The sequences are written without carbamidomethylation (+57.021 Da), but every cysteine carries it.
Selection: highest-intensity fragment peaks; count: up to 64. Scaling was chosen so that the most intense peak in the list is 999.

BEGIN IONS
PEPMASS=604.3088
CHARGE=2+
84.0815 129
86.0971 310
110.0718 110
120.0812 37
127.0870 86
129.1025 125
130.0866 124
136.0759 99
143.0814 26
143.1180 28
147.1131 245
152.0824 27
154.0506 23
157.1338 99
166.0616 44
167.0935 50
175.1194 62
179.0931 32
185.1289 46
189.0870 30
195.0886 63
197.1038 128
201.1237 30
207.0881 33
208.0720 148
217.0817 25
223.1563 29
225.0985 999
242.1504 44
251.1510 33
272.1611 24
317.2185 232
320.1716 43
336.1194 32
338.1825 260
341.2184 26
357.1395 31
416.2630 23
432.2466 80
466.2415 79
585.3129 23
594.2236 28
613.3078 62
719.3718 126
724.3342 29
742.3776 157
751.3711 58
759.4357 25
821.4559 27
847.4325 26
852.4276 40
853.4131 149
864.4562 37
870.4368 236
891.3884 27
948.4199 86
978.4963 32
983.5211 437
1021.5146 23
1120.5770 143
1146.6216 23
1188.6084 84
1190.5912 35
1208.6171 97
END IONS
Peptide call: SHIQFYDGIK
Match confidence: near certain, 99%
Modifications: none
Monoisotopic mass: 1206.6033 Da
Explained intensity: 74%
Bonds covered: 9 of 9
Measured neutral mass: 1206.603 Da
Residues the ladder does not order: none
Annotation:
225.10 → b2
983.52 → y8
86.10 → L/I immonium
338.18 → b3
147.11 → y1
870.44 → y7
317.22 → y3
742.38 → y6
853.41 → y7-NH3
1120.58 → y9
84.08 → K-NH3 immonium
197.10 → a2
129.10 → y1-H2O
130.09 → y1-NH3
110.07 → H immonium
136.08 → Y immonium
948.42 → b8
432.25 → y4
466.24 → b4
613.31 → b5
242.15 → int(IQ)
320.17 → b3-H2O
852.43 → y7-H2O
120.08 → F immonium
207.09 → b2-H2O
251.15 → int(HI)
336.12 → int(YDG)
223.16 → int(HI-CO)
585.31 → a5

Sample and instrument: The sample was prepared from Enterobacter cloacae. Sample conditions: strain: ATCC 23355; material: cell lysate; extract: streptavidin enrichment of click-labelled proteins. Proteolytic enzyme: trypsin. Spectrometer: Q Exactive Plus. The peak lists were processed by MaxQuant, which moves fragments of known charge to their 1+ m/z.